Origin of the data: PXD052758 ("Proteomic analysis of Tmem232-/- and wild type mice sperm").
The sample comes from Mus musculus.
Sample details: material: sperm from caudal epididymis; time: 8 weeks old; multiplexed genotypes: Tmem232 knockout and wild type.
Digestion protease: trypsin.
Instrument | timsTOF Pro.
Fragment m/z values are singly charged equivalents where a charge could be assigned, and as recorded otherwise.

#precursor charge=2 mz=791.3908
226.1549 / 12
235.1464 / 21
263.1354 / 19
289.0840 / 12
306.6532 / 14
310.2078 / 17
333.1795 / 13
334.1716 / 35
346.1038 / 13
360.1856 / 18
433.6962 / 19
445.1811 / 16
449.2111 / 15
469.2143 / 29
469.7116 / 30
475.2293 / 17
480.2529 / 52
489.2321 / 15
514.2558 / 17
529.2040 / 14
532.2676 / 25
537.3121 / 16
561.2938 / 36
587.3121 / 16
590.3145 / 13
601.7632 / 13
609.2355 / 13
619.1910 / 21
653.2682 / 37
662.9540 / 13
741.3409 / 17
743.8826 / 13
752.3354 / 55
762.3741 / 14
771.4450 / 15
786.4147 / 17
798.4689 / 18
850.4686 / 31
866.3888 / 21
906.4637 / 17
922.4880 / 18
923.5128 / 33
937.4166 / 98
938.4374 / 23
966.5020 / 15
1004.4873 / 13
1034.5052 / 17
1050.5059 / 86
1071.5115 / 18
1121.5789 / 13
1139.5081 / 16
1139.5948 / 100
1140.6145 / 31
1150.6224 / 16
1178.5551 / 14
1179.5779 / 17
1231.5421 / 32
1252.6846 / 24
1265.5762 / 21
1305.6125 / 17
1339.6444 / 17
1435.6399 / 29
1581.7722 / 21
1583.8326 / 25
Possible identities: {"(+26.02)-HDLTC(+57.02)VNALQSGQI": "fairly confident"}
Monoisotopic mass: 1580.7617 Da; Precursor error: +3.4 ppm; Matched intensity: 35%; Bond coverage: 7 of 13; Protein: Epididymal-specific lipocalin-5 (Lcn5, A2AJB7); Taxon: Mus musculus
What each peak is:
- 433.70: b7^2
- 445.18: internal C(+57.02)VNA
- 469.21: b8^2
- 469.71: b8^2 iso1
- 475.23: b4-18
- 514.26: y5-18
- 532.27: y5
- 653.27: b5
- 752.34: b6
- 866.39: b7
- 937.42: b8
- 1050.51: b9
- 1071.51: y10-18
- 1178.56: b10
- 1265.58: b11
- 1305.61: b12-17
- 1581.77: precursor